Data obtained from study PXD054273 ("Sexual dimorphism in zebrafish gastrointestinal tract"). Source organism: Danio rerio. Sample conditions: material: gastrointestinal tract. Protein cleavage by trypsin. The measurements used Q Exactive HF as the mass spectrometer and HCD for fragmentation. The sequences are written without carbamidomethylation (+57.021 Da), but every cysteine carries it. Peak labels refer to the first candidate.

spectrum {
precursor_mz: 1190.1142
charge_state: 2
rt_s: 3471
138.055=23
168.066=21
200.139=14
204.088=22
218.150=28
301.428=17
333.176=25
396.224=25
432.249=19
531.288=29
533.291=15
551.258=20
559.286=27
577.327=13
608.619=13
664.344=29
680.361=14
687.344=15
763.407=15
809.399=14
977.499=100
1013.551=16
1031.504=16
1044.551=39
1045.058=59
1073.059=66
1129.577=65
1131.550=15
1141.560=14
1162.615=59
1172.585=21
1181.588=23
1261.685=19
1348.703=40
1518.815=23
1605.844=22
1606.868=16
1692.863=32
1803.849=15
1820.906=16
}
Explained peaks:
- y2, 218.150
- y3, 333.176
- y4, 432.249
- y5, 533.291
- y6, 680.361
- y7, 809.399
- y9, 977.499
- y11, 1162.615
- y12, 1261.685
- y13, 1348.703
- y15, 1518.815
- y16, 1605.844
- y17, 1692.863
- y18, 1820.906
- y21 2+, 1044.551
- y22 2+, 1073.059
- b6, 559.286
- b7, 687.344
- b11, 1031.504
- y2-H2O, 200.139
- a6, 531.288
- p-NH3 2+, 1181.588
- internal PGLQ, 396.224
- y21 2+ isotope, 1045.058
Match: AYGPGLQSSGLSVGKPAEFTVDAK
Posterior probability: 99%
PTMs: none
Elemental formula: C106H167N27O35
Mass error: +0.9 ppm
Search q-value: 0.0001
Protein match: Filamin-A isoform X1 (flna, A0A8M3AYA1)
Protein positions: 681-704
Observed mass: 2378.214 Da